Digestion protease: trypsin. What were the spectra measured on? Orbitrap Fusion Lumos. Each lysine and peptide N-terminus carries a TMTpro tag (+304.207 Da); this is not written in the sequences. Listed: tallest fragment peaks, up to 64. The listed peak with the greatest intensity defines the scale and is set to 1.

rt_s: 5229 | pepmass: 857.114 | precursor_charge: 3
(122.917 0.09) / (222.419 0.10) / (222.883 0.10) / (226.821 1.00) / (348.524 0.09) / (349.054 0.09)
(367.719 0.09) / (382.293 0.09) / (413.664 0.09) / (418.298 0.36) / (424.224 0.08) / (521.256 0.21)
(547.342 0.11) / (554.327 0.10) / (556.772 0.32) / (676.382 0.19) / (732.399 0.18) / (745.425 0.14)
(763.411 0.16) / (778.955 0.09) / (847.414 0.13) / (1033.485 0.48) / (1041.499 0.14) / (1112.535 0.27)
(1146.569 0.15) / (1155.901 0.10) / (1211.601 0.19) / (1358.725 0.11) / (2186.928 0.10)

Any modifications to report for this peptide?
Negative.

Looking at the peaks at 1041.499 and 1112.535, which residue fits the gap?
The residue matching the gap of 71.036 is alanine (A), residue mass 71.037.

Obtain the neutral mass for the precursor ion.
Take the m/z, subtract 1.00728, multiply what remains by 3, and you get 2568.320 Da.

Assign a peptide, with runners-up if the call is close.
EIESYDAVLVLGEDVTQTGAR
Conf.: firm, 98%

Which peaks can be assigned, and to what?
- 547.342: b2
- 676.382: b3
- 732.399: y7
- 763.411: b4
- 847.414: y8
- 1033.485: y10
- 1041.499: b6
- 1112.535: b7
- 1146.569: y11
- 1211.601: b8
- 1358.725: y13

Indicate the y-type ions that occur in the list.
y7, y8, y10, y11 and y13.